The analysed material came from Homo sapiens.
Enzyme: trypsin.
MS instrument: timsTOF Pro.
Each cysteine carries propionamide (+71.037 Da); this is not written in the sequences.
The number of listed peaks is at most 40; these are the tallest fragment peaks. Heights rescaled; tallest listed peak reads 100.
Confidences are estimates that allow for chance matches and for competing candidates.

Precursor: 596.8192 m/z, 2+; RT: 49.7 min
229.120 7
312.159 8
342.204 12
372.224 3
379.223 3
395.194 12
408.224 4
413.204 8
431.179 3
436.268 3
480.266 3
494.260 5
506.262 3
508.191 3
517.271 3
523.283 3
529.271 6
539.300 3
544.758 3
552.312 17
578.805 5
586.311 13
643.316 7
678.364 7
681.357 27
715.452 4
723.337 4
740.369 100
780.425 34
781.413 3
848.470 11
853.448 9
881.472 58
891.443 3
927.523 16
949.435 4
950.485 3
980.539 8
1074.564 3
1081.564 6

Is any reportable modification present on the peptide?
The answer is no.

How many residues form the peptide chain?
A total of 10 residues.

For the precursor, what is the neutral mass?
Multiplying (m/z − 1.00728) by 2 gives a neutral mass of 1191.624 Da.

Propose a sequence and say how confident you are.
DPVTVEYITR 0.99

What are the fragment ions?
229.120 -> int(VE); 312.159 -> b3+; 372.224 -> y3-NH3+; 395.194 -> b4-H2O+; 413.204 -> b4+; 494.260 -> b5-H2O+; 539.300 -> y9++; 552.312 -> y4+; 681.357 -> y5+; 780.425 -> y6+; 881.472 -> y7+; 980.539 -> y8+

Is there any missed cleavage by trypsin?
None present.